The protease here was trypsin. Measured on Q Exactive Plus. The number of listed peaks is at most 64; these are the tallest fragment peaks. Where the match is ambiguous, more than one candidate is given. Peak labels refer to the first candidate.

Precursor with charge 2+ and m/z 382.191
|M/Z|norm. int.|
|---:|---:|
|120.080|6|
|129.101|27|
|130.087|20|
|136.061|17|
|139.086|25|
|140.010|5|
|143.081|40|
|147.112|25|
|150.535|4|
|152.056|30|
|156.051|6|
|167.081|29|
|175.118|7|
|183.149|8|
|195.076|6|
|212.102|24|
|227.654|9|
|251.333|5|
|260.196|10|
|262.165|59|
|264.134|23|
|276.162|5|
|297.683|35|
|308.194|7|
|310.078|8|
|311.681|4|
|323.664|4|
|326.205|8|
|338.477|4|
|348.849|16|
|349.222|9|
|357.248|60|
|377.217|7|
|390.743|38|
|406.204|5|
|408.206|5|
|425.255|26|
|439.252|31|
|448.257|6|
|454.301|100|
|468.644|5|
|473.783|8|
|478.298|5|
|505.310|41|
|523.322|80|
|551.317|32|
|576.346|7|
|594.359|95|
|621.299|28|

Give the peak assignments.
{"y1 +K": 147.11, "y2 +L": 260.20, "y3 +P": 357.25, "y4 +P": 454.30, "y4^2": 227.65, "y5 +S(ph)": 621.30, "b2 +AA": 143.08, "b3 +S(ph)": 310.08, "y1-H2O": 129.10, "y1-NH3": 130.09, "y5-H3PO4": 523.32, "y5-H3PO4^2": 262.17, "y6-H3PO4": 594.36, "y6-H3PO4^2": 297.68, "b3-H3PO4": 212.10, "b5-H3PO4": 406.20, "internal-PPL": 308.19}

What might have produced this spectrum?
AAS(ph)PPLK
Estimated confidence: very high

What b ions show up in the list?
b2 and b3.

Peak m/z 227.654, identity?
The annotation at m/z 227.654 is y4^2, which stands for the last 4 residues (PPLK), charge 2+.

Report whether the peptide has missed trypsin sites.
Count: 0.